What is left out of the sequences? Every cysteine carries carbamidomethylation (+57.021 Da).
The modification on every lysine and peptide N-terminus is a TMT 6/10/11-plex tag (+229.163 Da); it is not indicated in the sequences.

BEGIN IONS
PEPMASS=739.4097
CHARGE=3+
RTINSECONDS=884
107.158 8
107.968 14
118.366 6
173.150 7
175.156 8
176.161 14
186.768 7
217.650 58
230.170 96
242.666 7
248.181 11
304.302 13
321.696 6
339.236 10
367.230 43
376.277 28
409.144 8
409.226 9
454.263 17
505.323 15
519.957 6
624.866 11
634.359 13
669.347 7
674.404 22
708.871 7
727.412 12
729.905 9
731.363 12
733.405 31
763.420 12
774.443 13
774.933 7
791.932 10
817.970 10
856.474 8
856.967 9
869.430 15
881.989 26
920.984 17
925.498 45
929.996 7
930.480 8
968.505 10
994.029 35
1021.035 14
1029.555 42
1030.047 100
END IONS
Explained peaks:
- 376.277: y1
- 505.323: y2
- 634.359: y3
- 624.866: y6^2
- 674.404: y7^2
- 774.443: y9^2
- 817.970: y10^2
- 881.989: y12^2
- 925.498: y13^2
- 367.230: b1
- 454.263: b2
- 669.347: b5
- 869.430: b7
- 968.505: b8
- 727.412: b10^2
- 791.932: b11^2
- 920.984: b13^2
- 729.905: y8-H2O^2
- 339.236: a1
- 733.405: precursor-H2O^3
- 230.170: cleaved tag
Sequences that fit:
* HSGASAEVQKEEEK 0.99
Calculated mass: 2215.2053 Da
Precursor error: +0.9 ppm
Share of listed intensity explained: 51%
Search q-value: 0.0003
Source protein: DnaJ homolog subfamily C member 7 (Dnajc7, A0A0G2K435)
Protein positions: 498-511
Taxon: Rattus norvegicus
Observed mass: 2215.207 Da

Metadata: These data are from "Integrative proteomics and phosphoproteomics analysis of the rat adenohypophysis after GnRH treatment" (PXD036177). The sample under study is from Rattus norvegicus. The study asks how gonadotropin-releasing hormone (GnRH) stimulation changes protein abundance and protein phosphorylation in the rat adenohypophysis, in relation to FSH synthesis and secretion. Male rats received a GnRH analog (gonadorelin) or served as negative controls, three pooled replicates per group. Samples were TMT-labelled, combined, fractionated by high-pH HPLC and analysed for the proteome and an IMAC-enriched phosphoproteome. Conditions of this sample: material: adenohypophysis; multiplexed conditions: negative control and GnRH (gonadorelin) treated. Enzyme: trypsin. Peptides were fragmented with HCD and the spectra were recorded on Q Exactive HF.